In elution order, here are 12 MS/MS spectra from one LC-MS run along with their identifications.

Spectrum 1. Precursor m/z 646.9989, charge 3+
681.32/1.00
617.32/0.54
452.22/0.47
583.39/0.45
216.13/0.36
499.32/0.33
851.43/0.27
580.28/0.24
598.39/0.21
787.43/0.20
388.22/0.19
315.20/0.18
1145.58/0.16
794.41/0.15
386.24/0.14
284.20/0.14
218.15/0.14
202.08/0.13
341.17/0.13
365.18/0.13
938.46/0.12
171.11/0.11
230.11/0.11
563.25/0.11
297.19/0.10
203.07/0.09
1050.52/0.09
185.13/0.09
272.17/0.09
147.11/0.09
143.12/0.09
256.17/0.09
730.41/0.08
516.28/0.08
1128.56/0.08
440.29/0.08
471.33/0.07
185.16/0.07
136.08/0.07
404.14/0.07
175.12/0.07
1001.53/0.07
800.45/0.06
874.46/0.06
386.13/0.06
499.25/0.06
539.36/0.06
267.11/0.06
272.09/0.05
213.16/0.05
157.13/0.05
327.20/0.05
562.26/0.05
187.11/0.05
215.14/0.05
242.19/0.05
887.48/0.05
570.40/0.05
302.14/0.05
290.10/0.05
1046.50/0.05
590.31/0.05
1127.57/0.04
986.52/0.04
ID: SKVAIVSDSNSGITQSM[Oxidation]AK - 99%
Explained peaks: int. VA-28 = 143.12, y1 = 147.11, int. AI-28 = 157.13, int. VA = 171.11, int. AI = 185.13, int. IV-28 = 185.16, int. VS = 187.11, int. SN = 202.08, int. SD = 203.07, int. IV = 213.16, int. IT = 215.14, b2 = 216.13, y2 = 218.15, int. TQ = 230.11, int. SDS-18 = 272.09, int. VAI = 284.20, int. SDS = 290.10, b3-18 = 297.19, int. VSD = 302.14, b3 = 315.20, y6^2 = 341.17, y3 = 365.18, b4 = 386.24, y4-64 = 388.22, int. SDSN = 404.14, y4 = 452.22, a5 = 471.33, b5 = 499.32, y5-64 = 516.28, y5-18 = 562.26, y5-17 = 563.25, a6 = 570.40, y5 = 580.28, b6 = 598.39, y6-64 = 617.32, y6 = 681.32, y7-64 = 730.41, y8-64 = 787.43, y7 = 794.41, b8 = 800.45, y8 = 851.43, y9-64 = 874.46, b9 = 887.48, y9 = 938.46, b10 = 1001.53, b12-18 = 1127.57, b12-17 = 1128.56, b12 = 1145.58

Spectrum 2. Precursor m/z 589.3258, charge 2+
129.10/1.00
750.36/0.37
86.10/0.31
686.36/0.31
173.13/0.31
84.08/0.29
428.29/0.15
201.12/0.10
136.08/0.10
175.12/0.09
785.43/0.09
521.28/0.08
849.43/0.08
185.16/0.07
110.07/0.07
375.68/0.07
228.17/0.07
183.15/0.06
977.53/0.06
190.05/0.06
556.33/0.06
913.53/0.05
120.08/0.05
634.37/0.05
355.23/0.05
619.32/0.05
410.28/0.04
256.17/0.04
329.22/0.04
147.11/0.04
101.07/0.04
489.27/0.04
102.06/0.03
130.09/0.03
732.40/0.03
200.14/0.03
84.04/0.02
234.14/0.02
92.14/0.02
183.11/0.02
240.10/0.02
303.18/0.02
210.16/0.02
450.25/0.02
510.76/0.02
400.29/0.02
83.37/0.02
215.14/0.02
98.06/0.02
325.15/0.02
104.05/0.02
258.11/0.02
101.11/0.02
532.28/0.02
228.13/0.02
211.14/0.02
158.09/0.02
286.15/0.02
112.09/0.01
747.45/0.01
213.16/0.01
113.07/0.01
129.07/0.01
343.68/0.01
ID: KISVGDKM[Oxidation]AGR - 90%
Explained peaks: immonium K-17 = 84.08, immonium L/I = 86.10, a1 = 101.11, immonium M = 104.05, immonium R-17 = 112.09, y1-17 = 158.09, y1 = 175.12, y3-17 = 286.15, y3 = 303.18, b3 = 329.22, y7-64^2 = 343.68, y7^2 = 375.68, a4 = 400.29, b4-18 = 410.28, b4 = 428.29, y7 = 750.36, y8 = 849.43
Apparently also in the isolation window: LVKEHNNANIIAFGAR, charge 3, m/z 589.66; its peaks: b2 = 213.16, y4 = 450.25, y5 = 521.28, y6 = 634.37, y7 = 747.45

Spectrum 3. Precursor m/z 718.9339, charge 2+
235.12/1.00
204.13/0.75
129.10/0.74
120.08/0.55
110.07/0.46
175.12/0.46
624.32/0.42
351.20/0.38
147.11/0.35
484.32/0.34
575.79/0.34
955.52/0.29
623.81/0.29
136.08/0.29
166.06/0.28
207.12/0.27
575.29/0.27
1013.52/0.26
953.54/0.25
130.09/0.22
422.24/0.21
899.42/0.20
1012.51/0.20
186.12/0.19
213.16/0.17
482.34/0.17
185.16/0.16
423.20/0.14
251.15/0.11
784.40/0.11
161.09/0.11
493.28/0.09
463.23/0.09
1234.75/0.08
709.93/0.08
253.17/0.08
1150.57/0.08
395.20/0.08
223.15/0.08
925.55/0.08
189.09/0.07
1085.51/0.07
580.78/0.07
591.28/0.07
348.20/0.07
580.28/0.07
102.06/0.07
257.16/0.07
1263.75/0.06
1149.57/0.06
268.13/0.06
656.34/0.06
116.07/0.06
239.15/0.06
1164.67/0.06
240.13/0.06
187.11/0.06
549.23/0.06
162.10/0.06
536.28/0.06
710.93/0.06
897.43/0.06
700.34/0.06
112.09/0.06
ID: VLIRPSGTEPLVR - 90%
Explained peaks: immonium E = 102.06, immonium R-17 = 112.09, y1 = 175.12, a2 = 185.16, b2 = 213.16, y2-17 = 257.16, b4 = 482.34, y4 = 484.32, a9 = 925.55, b9 = 953.54, y9 = 955.52
Apparently also in the isolation window: TSPHLDGAYAAFGK, charge 2, m/z 717.85; its peaks: y1 = 147.11, b2 = 189.09, y2 = 204.13, y3 = 351.20, y4 = 422.24, b4 = 423.20, y5 = 493.28, b5 = 536.28, y6 = 656.34, y8 = 784.40, y9 = 899.42, y10 = 1012.51, y11 = 1149.57

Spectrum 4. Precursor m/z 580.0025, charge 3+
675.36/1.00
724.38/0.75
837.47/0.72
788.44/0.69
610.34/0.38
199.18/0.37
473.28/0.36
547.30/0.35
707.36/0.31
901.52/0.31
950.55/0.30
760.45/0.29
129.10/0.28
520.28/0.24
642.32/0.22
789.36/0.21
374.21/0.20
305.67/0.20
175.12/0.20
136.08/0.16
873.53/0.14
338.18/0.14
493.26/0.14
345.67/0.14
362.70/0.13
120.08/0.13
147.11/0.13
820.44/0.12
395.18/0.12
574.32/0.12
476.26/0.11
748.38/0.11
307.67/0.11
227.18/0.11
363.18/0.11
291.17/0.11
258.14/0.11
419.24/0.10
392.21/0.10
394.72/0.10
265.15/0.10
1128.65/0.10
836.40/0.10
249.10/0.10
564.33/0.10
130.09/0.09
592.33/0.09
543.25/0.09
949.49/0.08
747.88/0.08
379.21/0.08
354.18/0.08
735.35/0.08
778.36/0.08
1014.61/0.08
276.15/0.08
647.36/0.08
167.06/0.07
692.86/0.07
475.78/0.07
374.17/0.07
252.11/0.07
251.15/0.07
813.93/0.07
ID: RAFTAQIIINHVQAR - 99%
Explained peaks: immonium F = 120.08, y1 = 175.12, int. II-28 = 199.18, int. II = 227.18, int. NH = 252.11, b5-18^2 = 265.15, y5^2 = 305.67, b6^2 = 338.18, y6-17^2 = 354.18, y6^2 = 362.70, y3 = 374.21, b7^2 = 394.72, y7^2 = 419.24, y4 = 473.28, y8^2 = 475.78, b4 = 476.26, b5 = 547.30, precursor-17^3 = 574.32, y5 = 610.34, a6 = 647.36, b6 = 675.36, y6-17 = 707.36, y6 = 724.38, a7 = 760.45, b7 = 788.44, y7-17 = 820.44, y7 = 837.47, a8 = 873.53, b8 = 901.52, y8 = 950.55, b9 = 1014.61, b10 = 1128.65
Apparently also in the isolation window: DGDRVVM[Oxidation]IEDVTTSGK, charge 3, m/z 579.95; its peaks: y1 = 147.11, y3 = 291.17, y4 = 392.21, y5 = 493.26, b5 = 543.25, y6 = 592.33, b6 = 642.32, b7 = 789.36, y8 = 836.40, y9 = 949.49

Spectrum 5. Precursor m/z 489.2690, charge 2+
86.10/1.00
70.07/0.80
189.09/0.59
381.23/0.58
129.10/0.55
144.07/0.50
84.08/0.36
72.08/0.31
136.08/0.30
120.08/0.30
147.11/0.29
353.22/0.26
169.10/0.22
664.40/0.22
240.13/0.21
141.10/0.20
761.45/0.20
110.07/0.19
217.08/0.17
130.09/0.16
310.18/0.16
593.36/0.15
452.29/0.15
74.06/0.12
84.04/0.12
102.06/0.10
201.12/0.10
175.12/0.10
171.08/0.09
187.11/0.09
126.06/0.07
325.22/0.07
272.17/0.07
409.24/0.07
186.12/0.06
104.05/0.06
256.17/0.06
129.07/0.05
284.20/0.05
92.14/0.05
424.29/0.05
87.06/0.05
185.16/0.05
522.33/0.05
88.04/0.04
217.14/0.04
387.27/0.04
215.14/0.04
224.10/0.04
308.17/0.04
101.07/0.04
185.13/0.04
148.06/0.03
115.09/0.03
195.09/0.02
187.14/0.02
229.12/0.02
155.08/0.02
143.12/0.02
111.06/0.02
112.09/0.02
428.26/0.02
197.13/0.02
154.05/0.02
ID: DTPAALVYK - 99%
Explained peaks: immonium P = 70.07, immonium V = 72.08, immonium T = 74.06, immonium K-17 = 84.08, immonium L/I = 86.10, a1 = 88.04, y1-18 = 129.10, y1-17 = 130.09, immonium Y = 136.08, int. PA-28 = 141.10, y1 = 147.11, int. PA = 169.10, int. AL = 185.13, a2 = 189.09, b2 = 217.08, int. PAA = 240.13, int. AAL = 256.17, int. ALV = 284.20, y2 = 310.18, int. PAAL = 353.22, y7^2 = 381.23, y3 = 409.24, int. PAALV = 452.29, y4 = 522.33, y5 = 593.36, y6 = 664.40, y7 = 761.45

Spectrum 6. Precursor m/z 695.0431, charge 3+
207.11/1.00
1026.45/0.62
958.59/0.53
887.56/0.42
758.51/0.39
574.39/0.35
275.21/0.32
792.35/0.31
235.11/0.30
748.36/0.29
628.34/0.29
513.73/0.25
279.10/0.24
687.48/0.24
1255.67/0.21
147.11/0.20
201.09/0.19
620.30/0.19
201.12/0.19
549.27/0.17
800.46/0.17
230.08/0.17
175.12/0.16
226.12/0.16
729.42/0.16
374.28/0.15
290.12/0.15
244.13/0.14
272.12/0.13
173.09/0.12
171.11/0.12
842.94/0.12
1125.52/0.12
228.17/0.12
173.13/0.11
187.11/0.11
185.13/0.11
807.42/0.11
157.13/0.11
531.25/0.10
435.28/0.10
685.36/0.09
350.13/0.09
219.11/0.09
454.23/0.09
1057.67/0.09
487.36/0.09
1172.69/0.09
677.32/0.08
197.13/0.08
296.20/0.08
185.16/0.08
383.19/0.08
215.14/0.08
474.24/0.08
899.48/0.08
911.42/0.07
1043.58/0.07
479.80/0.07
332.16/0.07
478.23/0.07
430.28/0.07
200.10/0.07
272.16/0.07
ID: SFDKAAQYDVAEAISLVKK - 99%
Explained peaks: y1 = 147.11, int. AI-28 = 157.13, int. VA = 171.11, int. AE-28 = 173.09, int. IS-28 = 173.13, int. AI = 185.13, int. AQ = 200.10, int. AE = 201.09, int. IS = 201.12, a2 = 207.11, int. VK = 228.17, b2 = 235.11, int. DK = 244.13, int. AEA = 272.12, int. AIS = 272.16, y2 = 275.21, int. YD = 279.10, b3 = 350.13, y3 = 374.28, y8-18^2 = 435.28, b4 = 478.23, y9^2 = 479.80, y4 = 487.36, b9^2 = 513.73, b5-18 = 531.25, b5 = 549.27, y5 = 574.39, b6 = 620.30, y6 = 687.48, b7 = 748.36, y7 = 758.51, y8 = 887.56, b8 = 911.42, y9 = 958.59, b9 = 1026.45, y10 = 1057.67, b10 = 1125.52, y11 = 1172.69

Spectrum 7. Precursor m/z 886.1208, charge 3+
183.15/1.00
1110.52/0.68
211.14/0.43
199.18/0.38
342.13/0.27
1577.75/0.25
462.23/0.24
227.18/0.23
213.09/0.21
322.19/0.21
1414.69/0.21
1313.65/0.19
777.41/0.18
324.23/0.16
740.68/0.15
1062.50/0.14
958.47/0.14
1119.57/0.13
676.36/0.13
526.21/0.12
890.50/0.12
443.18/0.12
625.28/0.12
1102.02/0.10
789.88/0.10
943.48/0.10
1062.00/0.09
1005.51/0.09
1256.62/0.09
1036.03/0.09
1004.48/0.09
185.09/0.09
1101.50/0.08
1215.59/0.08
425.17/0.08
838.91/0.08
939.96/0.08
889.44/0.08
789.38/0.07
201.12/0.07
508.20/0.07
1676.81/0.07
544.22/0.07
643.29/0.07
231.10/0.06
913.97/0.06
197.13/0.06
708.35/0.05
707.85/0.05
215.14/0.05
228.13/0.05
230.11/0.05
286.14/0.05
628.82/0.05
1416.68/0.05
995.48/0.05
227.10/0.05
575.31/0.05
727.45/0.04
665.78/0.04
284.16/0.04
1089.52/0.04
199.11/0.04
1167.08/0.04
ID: LLPLPDETTVYTGHNDITTIGTER - 99%
Explained peaks: int. LP-28 = 183.15, int. PD-28 = 185.09, int. IT-18 = 197.13, a2 = 199.18, int. TV = 201.12, int. LP = 211.14, int. PD = 213.09, int. IT = 215.14, b2 = 227.18, int. ET = 231.10, b3 = 324.23, int. PDE = 342.13, int. PDET = 443.18, y4 = 462.23, int. PDETT = 544.22, y5 = 575.31, y11^2 = 628.82, int. PDETTV = 643.29, y6 = 676.36, y13^2 = 707.85, y13^2 isotope = 708.35, y7 = 777.41, y14^2 = 789.38, y14^2 isotope = 789.88, y15^2 = 838.91, y16^2 = 889.44, y8 = 890.50, y17^2 = 939.96, y18-18^2 = 995.48, y18^2 = 1004.48, y9 = 1005.51, y19^2 = 1062.00, y19^2 isotope = 1062.50, y20-17^2 = 1102.02, y20^2 = 1110.52, y10 = 1119.57, y21^2 = 1167.08, y22^2 = 1215.59, y11 = 1256.62, y12 = 1313.65, y13 = 1414.69, y14 = 1577.75, y15 = 1676.81

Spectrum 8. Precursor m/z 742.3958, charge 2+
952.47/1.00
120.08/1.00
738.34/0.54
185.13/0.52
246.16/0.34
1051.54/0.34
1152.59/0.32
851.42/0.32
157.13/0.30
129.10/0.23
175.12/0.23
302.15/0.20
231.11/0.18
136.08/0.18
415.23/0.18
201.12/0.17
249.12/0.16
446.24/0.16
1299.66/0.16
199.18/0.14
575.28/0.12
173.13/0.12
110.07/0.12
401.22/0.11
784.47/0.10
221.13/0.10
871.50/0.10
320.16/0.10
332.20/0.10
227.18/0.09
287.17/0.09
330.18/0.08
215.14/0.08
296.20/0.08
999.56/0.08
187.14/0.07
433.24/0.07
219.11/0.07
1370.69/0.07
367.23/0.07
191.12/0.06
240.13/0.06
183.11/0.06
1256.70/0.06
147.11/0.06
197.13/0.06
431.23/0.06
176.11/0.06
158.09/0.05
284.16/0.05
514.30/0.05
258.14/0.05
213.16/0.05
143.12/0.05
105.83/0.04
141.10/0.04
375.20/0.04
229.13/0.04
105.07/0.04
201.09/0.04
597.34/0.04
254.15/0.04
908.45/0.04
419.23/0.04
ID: IAFTVTIYEAEAR - 99%
Explained peaks: immonium F = 120.08, immonium Y = 136.08, a2 = 157.13, y1-17 = 158.09, int. TV-28 = 173.13, y1 = 175.12, int. TV-18 = 183.11, b2 = 185.13, int. TI-28 = 187.14, int. AF-28 = 191.12, int. TI-18 = 197.13, int. EA = 201.09, int. TV = 201.12, int. TI = 215.14, int. AF = 219.11, int. FT-28 = 221.13, y2-17 = 229.13, int. FT-18 = 231.11, y2 = 246.16, int. FT = 249.12, int. AFT-18 = 302.15, int. AFT = 320.16, b3 = 332.20, y3 = 375.20, b4-18 = 415.23, int. AFTV = 419.23, b4 = 433.24, y4 = 446.24, b5-18 = 514.30, y5 = 575.28, y6 = 738.34, y7 = 851.42, y8 = 952.47, y9 = 1051.54, y10 = 1152.59, y11 = 1299.66, y12 = 1370.69

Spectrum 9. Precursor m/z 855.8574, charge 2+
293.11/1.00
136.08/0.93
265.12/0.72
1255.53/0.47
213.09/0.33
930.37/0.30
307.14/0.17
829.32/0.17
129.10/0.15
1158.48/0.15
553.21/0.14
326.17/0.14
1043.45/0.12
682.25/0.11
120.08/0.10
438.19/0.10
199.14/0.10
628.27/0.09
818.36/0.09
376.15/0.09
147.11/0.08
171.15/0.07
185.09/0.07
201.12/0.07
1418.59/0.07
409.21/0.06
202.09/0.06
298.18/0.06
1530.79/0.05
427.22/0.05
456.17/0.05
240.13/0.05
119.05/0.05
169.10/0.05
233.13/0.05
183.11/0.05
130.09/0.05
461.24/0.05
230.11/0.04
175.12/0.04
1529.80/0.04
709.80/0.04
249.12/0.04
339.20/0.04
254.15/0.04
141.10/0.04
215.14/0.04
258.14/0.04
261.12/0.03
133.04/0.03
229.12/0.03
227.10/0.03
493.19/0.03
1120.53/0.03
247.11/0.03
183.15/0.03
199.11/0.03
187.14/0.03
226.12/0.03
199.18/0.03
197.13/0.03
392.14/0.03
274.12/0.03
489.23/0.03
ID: YEYPDITFEDMC[Carbamidomethyl]K - 99%
Explained peaks: immonium F = 120.08, y1-18 = 129.10, y1-17 = 130.09, immonium C(cam) = 133.04, immonium Y = 136.08, y1 = 147.11, int. PD-28 = 185.09, int. IT-28 = 187.14, int. IT-18 = 197.13, int. DI-28 = 201.12, int. PD = 213.09, int. IT = 215.14, int. DI = 229.12, int. YP-28 = 233.13, int. TF = 249.12, int. YP = 261.12, a2 = 265.12, b2 = 293.11, y2 = 307.14, int. PDI = 326.17, int. YPD = 376.15, int. FED = 392.14, int. PDIT = 427.22, y3 = 438.19, b3 = 456.17, int. YPDI = 489.23, int. TFED = 493.19, y4 = 553.21, y10^2 = 628.27, y5 = 682.25, y11^2 = 709.80, y6 = 829.32, y7 = 930.37, y8 = 1043.45, y10 = 1255.53, y11 = 1418.59

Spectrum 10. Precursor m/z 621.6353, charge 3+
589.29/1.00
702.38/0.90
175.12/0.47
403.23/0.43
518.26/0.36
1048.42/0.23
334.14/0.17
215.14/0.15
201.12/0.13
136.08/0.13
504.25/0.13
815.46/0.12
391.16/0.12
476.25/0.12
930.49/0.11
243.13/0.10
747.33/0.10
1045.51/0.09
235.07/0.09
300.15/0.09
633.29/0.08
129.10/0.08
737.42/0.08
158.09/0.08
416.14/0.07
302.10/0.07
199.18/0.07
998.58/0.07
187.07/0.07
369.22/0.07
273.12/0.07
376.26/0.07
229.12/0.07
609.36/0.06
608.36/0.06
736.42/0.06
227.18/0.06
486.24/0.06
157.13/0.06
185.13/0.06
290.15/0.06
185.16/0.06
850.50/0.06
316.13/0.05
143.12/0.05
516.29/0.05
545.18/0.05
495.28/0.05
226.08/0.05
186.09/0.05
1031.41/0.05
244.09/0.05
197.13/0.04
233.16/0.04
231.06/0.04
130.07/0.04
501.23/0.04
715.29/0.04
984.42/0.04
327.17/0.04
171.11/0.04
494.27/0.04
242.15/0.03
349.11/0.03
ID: M[Oxidation]SVGIENADDIIADLDR - 99%
Explained peaks: int. GI-28 = 143.12, int. IA-28 = 157.13, y1-17 = 158.09, int. GI = 171.11, y1 = 175.12, int. IA = 185.13, int. NA = 186.09, int. AD = 187.07, int. II-28 = 199.18, int. DI-28 = 201.12, int. IE-28 = 215.14, int. EN-18 = 226.08, int. II = 227.18, int. DI = 229.12, int. DD = 231.06, b2 = 235.07, int. IE = 243.13, int. EN = 244.09, y2-17 = 273.12, y2 = 290.15, int. GIE = 300.15, int. ADD = 302.10, b3-18 = 316.13, b4-64 = 327.17, b3 = 334.14, b4 = 391.16, y3 = 403.23, int. NADD = 416.14, a5 = 476.25, b5-18 = 486.24, y4-17 = 501.23, b5 = 504.25, y4 = 518.26, y5 = 589.29, b6 = 633.29, y6 = 702.38, b7 = 747.33, y7 = 815.46, y8 = 930.49, b10-64 = 984.42, b10-17 = 1031.41, y9 = 1045.51, b10 = 1048.42

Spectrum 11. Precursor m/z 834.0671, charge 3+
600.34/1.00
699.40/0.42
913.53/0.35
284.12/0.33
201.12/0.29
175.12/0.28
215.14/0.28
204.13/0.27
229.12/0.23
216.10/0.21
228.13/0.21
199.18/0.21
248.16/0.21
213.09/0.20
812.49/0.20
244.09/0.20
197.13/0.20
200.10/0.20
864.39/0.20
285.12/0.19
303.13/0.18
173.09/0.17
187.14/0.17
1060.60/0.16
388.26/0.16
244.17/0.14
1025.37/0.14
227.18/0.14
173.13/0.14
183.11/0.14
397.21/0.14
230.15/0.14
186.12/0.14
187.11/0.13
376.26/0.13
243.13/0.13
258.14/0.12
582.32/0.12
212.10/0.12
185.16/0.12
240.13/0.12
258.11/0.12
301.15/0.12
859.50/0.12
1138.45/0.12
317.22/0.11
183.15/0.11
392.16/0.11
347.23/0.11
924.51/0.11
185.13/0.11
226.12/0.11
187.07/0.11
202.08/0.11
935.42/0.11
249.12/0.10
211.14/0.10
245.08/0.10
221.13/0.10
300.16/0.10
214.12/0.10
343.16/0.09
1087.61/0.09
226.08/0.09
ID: M[Oxidation]PFM[Oxidation]DAQDGISNTFTIVPDALGK - 99%
Explained peaks: y2-18 = 186.12, y2-17 = 187.11, y2 = 204.13, int. GIS-18 = 240.13, int. GIS = 258.14, int. PDA = 284.12, int. SNT-18 = 285.12, int. DAL = 300.16, int. SNT = 303.13, y3 = 317.22, y4 = 388.26, b3 = 392.16, int. PDAL = 397.21, y6-18 = 582.32, y6 = 600.34, y7 = 699.40, y8 = 812.49, y9 = 913.53, b9 = 1025.37, y10 = 1060.60, b10 = 1138.45

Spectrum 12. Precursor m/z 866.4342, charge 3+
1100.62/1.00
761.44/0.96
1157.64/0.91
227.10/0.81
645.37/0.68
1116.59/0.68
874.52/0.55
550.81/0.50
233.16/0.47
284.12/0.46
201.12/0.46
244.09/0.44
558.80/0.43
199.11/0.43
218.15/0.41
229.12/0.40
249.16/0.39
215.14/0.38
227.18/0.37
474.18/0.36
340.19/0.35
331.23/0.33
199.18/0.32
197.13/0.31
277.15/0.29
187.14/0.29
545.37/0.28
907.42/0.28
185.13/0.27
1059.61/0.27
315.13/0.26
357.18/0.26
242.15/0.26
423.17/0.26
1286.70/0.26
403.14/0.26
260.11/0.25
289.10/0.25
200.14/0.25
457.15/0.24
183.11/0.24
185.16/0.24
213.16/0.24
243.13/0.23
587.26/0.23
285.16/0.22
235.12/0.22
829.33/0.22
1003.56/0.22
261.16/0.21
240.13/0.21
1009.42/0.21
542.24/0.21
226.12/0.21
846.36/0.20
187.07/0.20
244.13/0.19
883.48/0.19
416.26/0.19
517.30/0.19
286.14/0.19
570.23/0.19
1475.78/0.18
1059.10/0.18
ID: AGC[Carbamidomethyl]NALC[Carbamidomethyl]VYLGNFGPEISETLLAK - 99%
Explained peaks: y2-18 = 200.14, y2-17 = 201.12, y2 = 218.15, int. GPE = 284.12, int. LGN = 285.16, b3 = 289.10, y3 = 331.23, int. PEI = 340.19, b4 = 403.14, int. C[Carbamidomethyl]VY = 423.17, b5-17 = 457.15, b5 = 474.18, y5 = 545.37, y10^2 = 550.81, b6-17 = 570.23, b6 = 587.26, y7 = 761.44, b8-17 = 829.33, b8 = 846.36, y8 = 874.52, y9 = 1003.56, b9 = 1009.42, y10 = 1100.62, y11 = 1157.64, y12-18 = 1286.70, y14 = 1475.78

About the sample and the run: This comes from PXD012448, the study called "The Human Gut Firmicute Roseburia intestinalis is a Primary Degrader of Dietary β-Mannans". The sample analysed here came from Roseburia intestinalis L1-82. The study asks how the gut Firmicute Roseburia intestinalis degrades dietary β-mannans. Cultures grown on YCFA with glucose or acetylated galactoglucomannan (AcGGM) as sole carbon source were compared by label-free proteomics of gel-fractionated proteins. The sample: strain: L1-82; genome: PRJNA30005; medium: YCFA with 0.5% glucose; time: mid-exponential phase. enzyme=trypsin. The mass spectrometer used was Q Exactive, with HCD as the fragmentation method.